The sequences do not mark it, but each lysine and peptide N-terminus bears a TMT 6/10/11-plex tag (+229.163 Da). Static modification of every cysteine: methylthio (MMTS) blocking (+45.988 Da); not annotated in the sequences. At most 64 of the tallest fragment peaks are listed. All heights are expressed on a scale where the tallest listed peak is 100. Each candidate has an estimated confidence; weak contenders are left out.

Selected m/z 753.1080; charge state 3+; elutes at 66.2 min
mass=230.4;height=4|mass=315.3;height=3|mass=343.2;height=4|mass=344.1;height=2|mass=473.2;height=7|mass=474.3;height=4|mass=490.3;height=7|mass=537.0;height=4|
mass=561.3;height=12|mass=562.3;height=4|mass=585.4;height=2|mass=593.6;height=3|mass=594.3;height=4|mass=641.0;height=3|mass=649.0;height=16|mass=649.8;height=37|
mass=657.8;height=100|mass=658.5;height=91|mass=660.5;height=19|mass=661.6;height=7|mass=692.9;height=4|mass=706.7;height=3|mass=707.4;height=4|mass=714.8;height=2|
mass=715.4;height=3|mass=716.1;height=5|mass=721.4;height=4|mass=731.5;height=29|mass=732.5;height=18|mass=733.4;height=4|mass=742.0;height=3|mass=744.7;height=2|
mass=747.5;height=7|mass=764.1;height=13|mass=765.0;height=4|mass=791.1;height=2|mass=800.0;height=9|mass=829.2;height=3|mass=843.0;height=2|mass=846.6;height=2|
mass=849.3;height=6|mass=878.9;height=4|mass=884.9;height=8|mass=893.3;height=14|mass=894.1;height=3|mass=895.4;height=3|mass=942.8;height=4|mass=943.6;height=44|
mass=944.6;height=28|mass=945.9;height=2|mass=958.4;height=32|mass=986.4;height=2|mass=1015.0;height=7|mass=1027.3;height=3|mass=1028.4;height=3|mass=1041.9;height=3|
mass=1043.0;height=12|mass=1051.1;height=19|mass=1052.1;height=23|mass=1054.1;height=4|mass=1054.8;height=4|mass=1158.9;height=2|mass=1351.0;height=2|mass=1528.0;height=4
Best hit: LFAVAPN(+0.98)QNLKEQGLR
Match confidence: 80%
Other possibilities: LFAVAPNQN(+0.98)LKEQGLR [15%]
Protein match: Collagen alpha-2(VI) chain (COL6A2, P12110)
Protein's organism: Homo sapiens
Annotation (best match): 315.3: a1, 343.2: b1, 490.3: b2, 561.3: b3, 562.3: b3 13C, 641.0: b10-H2O++, 649.0: y9-H2O++, 649.8: b10++, 657.8: y9++, 660.5: b4, 661.6: b4 13C, 715.4: y10++, 731.5: b5, 764.1: y11++, 884.9: y14++, 893.3: b12++, 943.6: b7, 944.6: b7 13C, 958.4: y15++

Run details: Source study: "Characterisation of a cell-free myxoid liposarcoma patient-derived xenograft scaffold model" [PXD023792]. Material from Homo sapiens was analysed. The sample was digested using trypsin. Instrument: Orbitrap Fusion, CID. Fragments were measured at unit resolution, so match them within 0.5 m/z.